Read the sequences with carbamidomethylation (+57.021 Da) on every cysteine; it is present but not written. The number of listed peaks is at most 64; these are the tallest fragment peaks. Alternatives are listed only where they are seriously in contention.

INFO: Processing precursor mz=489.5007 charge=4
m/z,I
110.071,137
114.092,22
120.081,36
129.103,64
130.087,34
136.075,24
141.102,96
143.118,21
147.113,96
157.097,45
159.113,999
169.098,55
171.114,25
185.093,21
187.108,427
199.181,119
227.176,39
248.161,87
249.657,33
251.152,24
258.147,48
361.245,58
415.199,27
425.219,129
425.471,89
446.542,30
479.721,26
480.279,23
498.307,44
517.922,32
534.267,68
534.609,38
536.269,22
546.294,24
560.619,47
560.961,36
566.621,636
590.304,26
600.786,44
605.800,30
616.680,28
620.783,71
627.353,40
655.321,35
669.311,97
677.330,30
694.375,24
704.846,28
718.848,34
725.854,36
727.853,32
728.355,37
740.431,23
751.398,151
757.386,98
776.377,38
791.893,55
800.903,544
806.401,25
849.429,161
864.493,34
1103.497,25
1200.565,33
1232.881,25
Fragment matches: 110.071 imm(H), 120.081 imm(F), 129.103 y1-H2O, 130.087 y1-NH3, 143.118 int(VA-CO), 147.113 y1, 157.097 int(PS-CO), 159.113 a2, 169.098 b2-H2O, 171.114 int(VA), 185.093 int(PS), 187.108 b2, 248.161 y2, 249.657 y4^2+, 251.152 int(HL), 258.147 b3, 361.245 y3, 425.219 y14^4+, 425.471 y14^4+ isotope, 498.307 y4, 534.267 y13^3+, 566.621 y14^3+, 590.304 y15^3+, 605.800 y10^2+, 627.353 y5, 740.431 y6, 757.386 y12^2+, 791.893 y13-H2O^2+, 800.903 y13^2+, 849.429 y14^2+
Proposed sequence: SVAPSFRPEDELEHLTK (confident)
Theoretical neutral mass: 1953.9796 Da | Precursor mass error: -3.0 ppm | Backbone bonds with an ion: 11 of 16 | Source protein: Lipoma-preferred partner (LPP, Q93052) | Position in protein: 382-398 | Species: Homo sapiens | Precursor neutral mass: 1953.974 Da

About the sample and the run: The specimen is from Homo sapiens. Note that fragmentation was by HCD.